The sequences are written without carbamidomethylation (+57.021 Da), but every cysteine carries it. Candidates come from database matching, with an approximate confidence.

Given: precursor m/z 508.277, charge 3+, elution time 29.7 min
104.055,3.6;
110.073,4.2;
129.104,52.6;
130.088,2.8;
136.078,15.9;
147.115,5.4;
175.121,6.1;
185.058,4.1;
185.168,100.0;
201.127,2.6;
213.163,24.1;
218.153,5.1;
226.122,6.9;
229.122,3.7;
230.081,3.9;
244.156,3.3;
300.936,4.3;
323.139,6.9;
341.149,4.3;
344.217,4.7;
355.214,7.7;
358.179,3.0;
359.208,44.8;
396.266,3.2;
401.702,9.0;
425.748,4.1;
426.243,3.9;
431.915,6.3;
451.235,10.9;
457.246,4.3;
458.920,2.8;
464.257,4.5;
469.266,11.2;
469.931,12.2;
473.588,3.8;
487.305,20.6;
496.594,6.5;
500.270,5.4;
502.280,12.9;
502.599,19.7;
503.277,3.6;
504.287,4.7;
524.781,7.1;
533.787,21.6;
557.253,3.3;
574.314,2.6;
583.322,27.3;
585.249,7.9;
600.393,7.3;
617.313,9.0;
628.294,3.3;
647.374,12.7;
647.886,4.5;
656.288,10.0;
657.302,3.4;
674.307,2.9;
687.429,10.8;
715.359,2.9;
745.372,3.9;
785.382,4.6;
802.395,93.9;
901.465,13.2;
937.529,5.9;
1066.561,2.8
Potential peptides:
1. DNKVESYSIKPSR | 0.99
PTMs: none; Calculated monoisotopic mass: 1521.7787 Da; Intensity explained: 36%; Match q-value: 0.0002; Neutral mass: 1521.809 Da
Fragment ions: 359.208 (y3+); 583.322 (y10++); 533.787 (y9++); 487.305 (y4+); 502.599 (p-NH3+++); 136.078 (imm Y); 647.374 (y11++); 469.931 (y12+++); 469.266 (y8++); 687.429 (y6+); 600.393 (y5+); 524.781 (y9-H2O++); 431.915 (y11+++); 175.121 (y1+); 937.529 (y8+); 344.217 (y6++); 457.246 (b4+); 341.149 (b3-NH3+); 425.748 (y7++); 230.081 (b2+); 244.156 (y4++); 358.179 (b3+); 1066.561 (y9+); 574.314 (y10-H2O++)
Probable second peptide in the scan: LVGQDFHAK (2+), giving 147.115 (y1+); 213.163 (b2+); 218.153 (y2+); 355.214 (y3+); 617.313 (y5+); 745.372 (y6+); 802.395 (y7+); 901.465 (y8+)

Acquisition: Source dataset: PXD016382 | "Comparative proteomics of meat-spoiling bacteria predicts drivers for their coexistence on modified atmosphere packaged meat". Experimental condition: material: bacterial cells; medium: meat simulation medium; time: exponential growth phase. Digestion enzyme: trypsin. Instrument: Q Exactive HF-X, HCD.